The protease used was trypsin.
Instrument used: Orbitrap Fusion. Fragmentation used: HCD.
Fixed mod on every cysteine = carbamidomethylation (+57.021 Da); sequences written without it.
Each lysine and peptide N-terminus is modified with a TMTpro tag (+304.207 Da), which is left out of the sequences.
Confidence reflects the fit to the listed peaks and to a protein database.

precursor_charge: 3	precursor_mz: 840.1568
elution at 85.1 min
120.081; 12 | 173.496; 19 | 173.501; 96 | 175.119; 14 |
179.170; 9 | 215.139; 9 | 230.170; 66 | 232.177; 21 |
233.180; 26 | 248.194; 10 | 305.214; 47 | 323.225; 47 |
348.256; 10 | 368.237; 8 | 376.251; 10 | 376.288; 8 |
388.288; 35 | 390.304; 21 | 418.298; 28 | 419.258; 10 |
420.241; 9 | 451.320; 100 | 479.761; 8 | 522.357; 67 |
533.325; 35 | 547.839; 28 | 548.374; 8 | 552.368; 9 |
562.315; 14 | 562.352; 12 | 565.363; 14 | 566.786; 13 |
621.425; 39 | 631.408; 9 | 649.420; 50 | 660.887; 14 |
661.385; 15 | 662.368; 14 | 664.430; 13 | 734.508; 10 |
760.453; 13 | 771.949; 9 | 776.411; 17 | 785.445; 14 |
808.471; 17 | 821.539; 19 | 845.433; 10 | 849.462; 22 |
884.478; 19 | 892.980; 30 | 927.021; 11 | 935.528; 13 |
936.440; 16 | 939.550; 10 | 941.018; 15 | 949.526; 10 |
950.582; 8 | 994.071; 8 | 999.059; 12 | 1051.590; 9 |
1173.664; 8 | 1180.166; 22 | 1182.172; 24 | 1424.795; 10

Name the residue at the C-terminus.
Lysine (K)

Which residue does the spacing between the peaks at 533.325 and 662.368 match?
With a residue mass of 129.043, glutamate (E) matches the gap of 129.043.

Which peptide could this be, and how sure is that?
#1 IDEKPETFESLVAK | 0.99

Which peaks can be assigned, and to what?
451.32: y1 | 522.36: y2 | 621.43: y3 | 734.51: y4 | 821.54: y5 | 950.58: y6 | 1424.80: y10 | 418.30: b1 | 533.33: b2 | 662.37: b3 | 547.84: b4 2+ | 660.89: b6 2+ | 849.46: b9 2+ | 892.98: b10 2+ | 949.53: b11 2+ | 999.06: b12 2+ | 941.02: b11-NH3 2+ | 390.30: a1 | 760.45: KPET internal | 120.08: immonium F | 305.21: cleaved tag | 661.39: b6 2+ isotope

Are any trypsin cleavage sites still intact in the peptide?
Missed sites: 0.

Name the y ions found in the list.
y1, y2, y3, y4, y5, y6 and y10.